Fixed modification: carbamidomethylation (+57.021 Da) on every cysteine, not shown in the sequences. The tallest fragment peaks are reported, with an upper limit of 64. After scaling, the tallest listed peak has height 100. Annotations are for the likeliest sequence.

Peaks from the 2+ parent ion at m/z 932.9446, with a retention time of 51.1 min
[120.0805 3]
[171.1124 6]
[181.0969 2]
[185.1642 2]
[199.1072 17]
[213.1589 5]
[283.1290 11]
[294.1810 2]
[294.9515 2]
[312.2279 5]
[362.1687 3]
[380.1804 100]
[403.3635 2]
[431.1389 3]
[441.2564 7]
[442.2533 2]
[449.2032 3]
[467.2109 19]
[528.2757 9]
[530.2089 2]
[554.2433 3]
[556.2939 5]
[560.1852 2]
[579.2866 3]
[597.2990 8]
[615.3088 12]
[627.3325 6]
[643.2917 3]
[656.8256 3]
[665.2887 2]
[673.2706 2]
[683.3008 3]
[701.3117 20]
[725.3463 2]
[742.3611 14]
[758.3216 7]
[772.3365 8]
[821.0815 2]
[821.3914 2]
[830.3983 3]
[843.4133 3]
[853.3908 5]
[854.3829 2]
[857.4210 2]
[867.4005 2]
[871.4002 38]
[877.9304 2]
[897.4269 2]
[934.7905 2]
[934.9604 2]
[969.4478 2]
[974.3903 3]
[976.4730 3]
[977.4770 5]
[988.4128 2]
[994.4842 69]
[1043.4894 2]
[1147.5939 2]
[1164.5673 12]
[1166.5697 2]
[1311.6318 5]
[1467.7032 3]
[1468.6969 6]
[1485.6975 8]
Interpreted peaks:
283.1290  y2
380.1804  y3
467.2109  y4
554.2433  y5
701.3117  y6
897.4269  y8
994.4842  y9
213.1589  b2
312.2279  b3
556.2939  b5
627.3325  b6
742.3611  b7
871.4002  b8
1164.5673  b11
1311.6318  b12
1485.6975  b14
362.1687  y3-H2O
449.2032  y4-H2O
683.3008  y6-H2O
976.4730  y9-H2O
853.3908  b8-H2O
1467.7032  b14-H2O
185.1642  a2
171.1124  internal PT-CO
181.0969  internal PT-H2O
199.1072  internal PT
294.1810  internal PPV
431.1389  internal EDAD
528.2757  internal PPVFS
615.3088  internal PPVFSS
120.0805  Imm-F
Call: IVVEDADEPPVFSSPTY
Probability correct: 99%
Chemical formula: C85H125N17O30 | Calculated monoisotopic mass: 1863.8778 Da | Error: -1.7 ppm | Explained intensity: 80% | From protein: Cadherin-8 (CDH8, P55286) | Taxon: Homo sapiens

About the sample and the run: The sample analysed here came from Homo sapiens. Fragmentation = HCD.